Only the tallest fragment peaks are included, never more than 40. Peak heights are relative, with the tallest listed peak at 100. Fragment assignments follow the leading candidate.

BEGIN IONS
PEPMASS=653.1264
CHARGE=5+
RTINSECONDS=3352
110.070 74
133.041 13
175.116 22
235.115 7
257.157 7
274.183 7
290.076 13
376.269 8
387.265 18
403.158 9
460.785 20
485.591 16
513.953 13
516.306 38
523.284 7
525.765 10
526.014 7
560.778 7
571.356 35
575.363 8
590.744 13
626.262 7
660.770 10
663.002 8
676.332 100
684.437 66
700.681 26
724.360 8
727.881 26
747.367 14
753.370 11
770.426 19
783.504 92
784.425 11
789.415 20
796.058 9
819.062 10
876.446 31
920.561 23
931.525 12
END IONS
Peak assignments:
mz,ion
175.116,y1 +R
274.183,y2 +V
387.265,y3 +I
516.306,y4 +E
676.332,y5 +C[Carbamidomethyl]
789.415,y6 +L
876.446,y7 +S
571.356,b3 +[TMT6plex]-LVE
684.437,b4 +I
783.504,b5 +V
920.561,b6 +H
460.785,b6++
700.681,b16+++
724.360,b17+++ +A
753.370,b18+++ +S
796.058,b19+++ +Q
257.157,y2-NH3
235.115,int(HP)
290.076,int(C[Carbamidomethyl]E)
403.158,int(LC[Carbamidomethyl]E)
110.070,immonium H
133.041,immonium C(cam)
Peptide matches:
1. [TMT6plex]-LVEIVHPSQEEDRHSNASQSLC[Carbamidomethyl]EIVR - near certain
Modified residues: a TMT 6/10/11-plex tag on the N-terminus and carbamidomethylation on C22
Calculated monoisotopic mass: 3260.6411 Da
Precursor error: -13.9 ppm
Bonds covered: 14 of 25
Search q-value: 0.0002
Protein: Serine/threonine-protein phosphatase 6 regulatory subunit 3 (Ppp6r3, Q922D4)
Residues: 195-220
Precursor neutral mass: 3260.596 Da
Order not shown by the fragments: L1-E3, P7-N16

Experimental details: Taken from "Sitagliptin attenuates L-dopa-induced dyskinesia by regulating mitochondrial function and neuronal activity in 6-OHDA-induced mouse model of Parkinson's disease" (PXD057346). Sample from Mus musculus. The sample: run type: fraction series; material: striatum; mixed conditions: vehicle + L-dopa and sitagliptin + L-dopa; fraction: fraction 03. The proteins were cleaved with trypsin. The peptide ions were fragmented by HCD; the mass spectrometer was Orbitrap Exploris 240.